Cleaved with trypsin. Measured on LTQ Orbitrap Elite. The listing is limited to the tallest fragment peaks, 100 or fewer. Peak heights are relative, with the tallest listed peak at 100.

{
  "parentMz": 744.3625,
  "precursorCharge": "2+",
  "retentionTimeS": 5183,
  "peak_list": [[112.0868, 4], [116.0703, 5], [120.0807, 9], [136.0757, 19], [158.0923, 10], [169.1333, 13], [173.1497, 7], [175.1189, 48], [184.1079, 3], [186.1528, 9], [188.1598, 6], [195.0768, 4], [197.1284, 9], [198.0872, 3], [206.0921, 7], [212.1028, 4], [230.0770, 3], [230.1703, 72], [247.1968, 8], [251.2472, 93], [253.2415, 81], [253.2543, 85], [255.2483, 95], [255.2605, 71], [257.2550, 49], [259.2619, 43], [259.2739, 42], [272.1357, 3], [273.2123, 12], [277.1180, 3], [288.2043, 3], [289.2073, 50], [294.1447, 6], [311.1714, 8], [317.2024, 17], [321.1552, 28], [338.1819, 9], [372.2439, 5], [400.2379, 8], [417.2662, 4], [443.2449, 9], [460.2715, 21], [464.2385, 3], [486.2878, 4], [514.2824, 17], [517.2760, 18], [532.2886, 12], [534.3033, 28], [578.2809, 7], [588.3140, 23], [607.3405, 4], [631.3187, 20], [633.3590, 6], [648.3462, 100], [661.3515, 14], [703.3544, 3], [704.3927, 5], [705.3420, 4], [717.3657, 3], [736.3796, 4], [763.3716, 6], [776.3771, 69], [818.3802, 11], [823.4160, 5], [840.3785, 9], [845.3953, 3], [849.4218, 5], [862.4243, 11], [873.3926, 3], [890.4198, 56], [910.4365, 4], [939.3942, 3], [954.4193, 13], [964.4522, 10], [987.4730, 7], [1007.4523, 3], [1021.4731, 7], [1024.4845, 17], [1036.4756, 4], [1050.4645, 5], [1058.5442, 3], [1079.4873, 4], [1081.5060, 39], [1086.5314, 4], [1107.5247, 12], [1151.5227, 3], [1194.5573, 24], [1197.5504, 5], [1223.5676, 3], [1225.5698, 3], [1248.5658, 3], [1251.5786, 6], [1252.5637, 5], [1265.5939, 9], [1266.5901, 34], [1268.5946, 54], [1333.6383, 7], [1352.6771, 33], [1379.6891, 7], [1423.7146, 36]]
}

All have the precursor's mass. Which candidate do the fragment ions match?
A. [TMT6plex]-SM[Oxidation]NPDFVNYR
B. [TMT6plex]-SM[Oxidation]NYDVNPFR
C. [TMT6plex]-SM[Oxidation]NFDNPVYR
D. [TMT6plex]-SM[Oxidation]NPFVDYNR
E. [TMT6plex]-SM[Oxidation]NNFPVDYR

C - [TMT6plex]-SM[Oxidation]NFDNPVYR. b and y ions with a match: 7 for A, 6 for B, 12 for C, 6 for D and 7 for E.

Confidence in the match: 0.99
Annotated peaks:
648.3462: y5
230.1703: intact tag
776.3771: b5-CH4SO
890.4198: b6-CH4SO
289.2073: a1
175.1189: y1
534.3033: y4
321.1552: y2-NH3
631.3187: y5-NH3
136.0757: imm(Y)
517.2760: y4-NH3
317.2024: b1
1024.4845: y8
514.2824: b3-CH4SO
661.3515: b4-CH4SO
954.4193: b6
1107.5247: y9-CH4SO
158.0923: y1-NH3
338.1819: y2
120.0807: imm(F)
840.3785: b5
311.1714: int. NPV
400.2379: b2-CH4SO
987.4730: b7-CH4SO
578.2809: b3
763.3716: y6
910.4365: y7
112.0868: imm(R-NH3)
1007.4523: y8-NH3
464.2385: b2